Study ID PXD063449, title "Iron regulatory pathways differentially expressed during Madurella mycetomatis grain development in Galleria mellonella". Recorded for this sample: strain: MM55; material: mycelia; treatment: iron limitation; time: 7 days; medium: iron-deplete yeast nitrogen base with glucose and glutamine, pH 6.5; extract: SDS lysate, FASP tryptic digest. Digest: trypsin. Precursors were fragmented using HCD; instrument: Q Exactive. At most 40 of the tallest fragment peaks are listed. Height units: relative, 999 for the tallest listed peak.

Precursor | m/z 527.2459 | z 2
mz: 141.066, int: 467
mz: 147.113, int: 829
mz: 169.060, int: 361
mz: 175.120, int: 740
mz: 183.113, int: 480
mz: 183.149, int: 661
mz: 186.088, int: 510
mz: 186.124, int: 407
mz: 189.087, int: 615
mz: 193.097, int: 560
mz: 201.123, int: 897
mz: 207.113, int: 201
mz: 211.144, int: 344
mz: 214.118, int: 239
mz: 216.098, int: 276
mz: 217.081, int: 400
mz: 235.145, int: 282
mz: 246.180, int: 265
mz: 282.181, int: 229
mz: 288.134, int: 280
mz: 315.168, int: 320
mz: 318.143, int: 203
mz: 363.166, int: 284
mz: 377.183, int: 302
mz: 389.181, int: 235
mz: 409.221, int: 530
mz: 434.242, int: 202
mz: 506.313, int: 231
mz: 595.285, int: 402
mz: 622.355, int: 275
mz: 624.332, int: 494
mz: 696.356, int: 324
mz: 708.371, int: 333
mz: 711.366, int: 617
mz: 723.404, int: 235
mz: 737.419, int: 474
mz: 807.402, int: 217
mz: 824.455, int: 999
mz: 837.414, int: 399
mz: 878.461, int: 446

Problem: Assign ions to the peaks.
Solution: 175.12: y1; 189.09: a2; 217.08: b2; 409.22: y3; 595.29: y5; 708.37: y6; 837.41: y7

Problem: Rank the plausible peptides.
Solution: SEELADSFR
Conf.: very high
Other candidates: n/a

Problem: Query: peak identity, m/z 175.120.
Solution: The m/z 175.120 peak is y1, meaning the last residue (R), charge 1+.

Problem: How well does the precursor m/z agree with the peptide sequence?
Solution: Compared with the calculated m/z (527.2460), the error amounts to -0.2 ppm.

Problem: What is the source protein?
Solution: Pleckstrin y domain-containing family A member 8 (MMYC01_201548, A0A175WEK6), residues 126 to 134.

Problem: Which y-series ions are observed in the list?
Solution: y1, y3, y5, y6 and y7.